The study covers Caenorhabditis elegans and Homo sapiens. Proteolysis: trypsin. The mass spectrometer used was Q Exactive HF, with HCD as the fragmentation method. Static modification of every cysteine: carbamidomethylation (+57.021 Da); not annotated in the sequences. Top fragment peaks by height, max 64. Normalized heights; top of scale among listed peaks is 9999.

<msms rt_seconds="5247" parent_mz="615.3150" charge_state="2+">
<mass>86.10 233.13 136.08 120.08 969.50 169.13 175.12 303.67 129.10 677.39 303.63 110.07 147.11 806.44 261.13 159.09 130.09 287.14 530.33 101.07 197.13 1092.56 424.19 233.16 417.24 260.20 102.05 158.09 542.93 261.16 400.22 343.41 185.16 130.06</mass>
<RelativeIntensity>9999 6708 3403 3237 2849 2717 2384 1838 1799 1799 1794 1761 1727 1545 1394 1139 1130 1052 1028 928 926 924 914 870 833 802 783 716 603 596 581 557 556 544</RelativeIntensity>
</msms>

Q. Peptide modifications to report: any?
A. Yes, specifically oxidation on M1.

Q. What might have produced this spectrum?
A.
1) M(ox)LYEFILER (prob. 99%)

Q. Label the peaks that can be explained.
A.
imm(L/I)	86.10
a2	233.13
imm(Y)	136.08
imm(F)	120.08
y7	969.50
y1	175.12
y5	677.39
y6	806.44
b2	261.13
y2-NH3	287.14
y4	530.33
b2-CH4SO	197.13
b3	424.19
y3	417.24
imm(E)	102.05
y1-NH3	158.09
int(FI)	261.16
y3-NH3	400.22